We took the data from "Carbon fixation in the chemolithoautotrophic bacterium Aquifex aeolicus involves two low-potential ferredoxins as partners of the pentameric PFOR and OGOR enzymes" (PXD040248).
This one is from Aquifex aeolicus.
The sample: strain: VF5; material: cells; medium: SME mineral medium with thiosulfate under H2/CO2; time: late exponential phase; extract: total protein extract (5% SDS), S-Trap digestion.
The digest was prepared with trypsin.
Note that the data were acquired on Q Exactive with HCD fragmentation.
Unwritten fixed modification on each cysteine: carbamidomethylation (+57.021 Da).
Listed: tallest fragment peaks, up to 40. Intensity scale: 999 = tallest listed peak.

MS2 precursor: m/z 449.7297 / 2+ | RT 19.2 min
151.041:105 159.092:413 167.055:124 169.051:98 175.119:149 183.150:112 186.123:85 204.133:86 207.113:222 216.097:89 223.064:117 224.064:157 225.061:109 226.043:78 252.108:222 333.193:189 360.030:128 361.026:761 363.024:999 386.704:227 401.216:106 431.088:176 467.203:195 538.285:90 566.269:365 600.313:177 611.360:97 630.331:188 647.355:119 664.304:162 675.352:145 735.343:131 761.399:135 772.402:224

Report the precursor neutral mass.
The m/z less the proton mass (1.00728), all multiplied by 2, is 897.445 Da.

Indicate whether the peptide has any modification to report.
No modification to report.

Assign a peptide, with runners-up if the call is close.
HNTNVWK 95%

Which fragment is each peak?
y2 at 333.193 | y5 at 647.355 | y6 at 761.399 | b2 at 252.108 | b4 at 467.203 | b5 at 566.269 | y5-NH3 at 630.331 | imm. W at 159.092

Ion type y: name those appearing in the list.
y2, y5 and y6.